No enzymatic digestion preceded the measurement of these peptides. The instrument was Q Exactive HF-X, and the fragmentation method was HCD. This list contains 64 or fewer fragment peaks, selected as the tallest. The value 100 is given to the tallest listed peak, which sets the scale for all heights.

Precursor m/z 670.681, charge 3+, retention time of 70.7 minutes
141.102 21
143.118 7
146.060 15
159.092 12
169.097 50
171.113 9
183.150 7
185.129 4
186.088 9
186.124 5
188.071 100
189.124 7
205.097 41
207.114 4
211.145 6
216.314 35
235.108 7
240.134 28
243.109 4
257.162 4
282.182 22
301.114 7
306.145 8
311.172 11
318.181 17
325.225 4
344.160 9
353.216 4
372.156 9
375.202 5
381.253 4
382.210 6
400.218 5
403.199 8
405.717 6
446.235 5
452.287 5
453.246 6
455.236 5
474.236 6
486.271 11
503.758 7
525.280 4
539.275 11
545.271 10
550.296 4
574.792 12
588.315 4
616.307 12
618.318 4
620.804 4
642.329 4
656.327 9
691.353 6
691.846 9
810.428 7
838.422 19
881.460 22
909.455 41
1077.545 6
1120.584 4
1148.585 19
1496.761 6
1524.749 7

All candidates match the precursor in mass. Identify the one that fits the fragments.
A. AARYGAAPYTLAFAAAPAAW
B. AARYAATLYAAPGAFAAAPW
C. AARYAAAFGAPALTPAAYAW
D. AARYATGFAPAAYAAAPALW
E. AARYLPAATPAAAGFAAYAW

(D)
Series b and y, matched ions: 1 for A, 1 for B, 1 for C, 15 for D and 1 for E.

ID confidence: near certain
Matched peaks:
* 205.097 = y1
* 318.181 = y2
* 486.271 = y4
* 691.353 = b7
* 838.422 = b8
* 909.455 = b9
* 455.236 = b9++
* 503.758 = b10++
* 1077.545 = b11
* 539.275 = b11++
* 1148.585 = b12
* 574.792 = b12++
* 656.327 = b13++
* 691.846 = b14++
* 1524.749 = b16
* 810.428 = a8
* 881.460 = a9
* 1120.584 = a12
* 1496.761 = a16
* 240.134 = int(APA)
* 282.182 = int(PAL)
* 306.145 = int(TGF)
* 311.172 = int(APAA)
* 353.216 = int(APAL)
* 403.199 = int(PAAY)
* 474.236 = int(PAAYA)
* 545.271 = int(PAAYAA)
* 159.092 = immonium W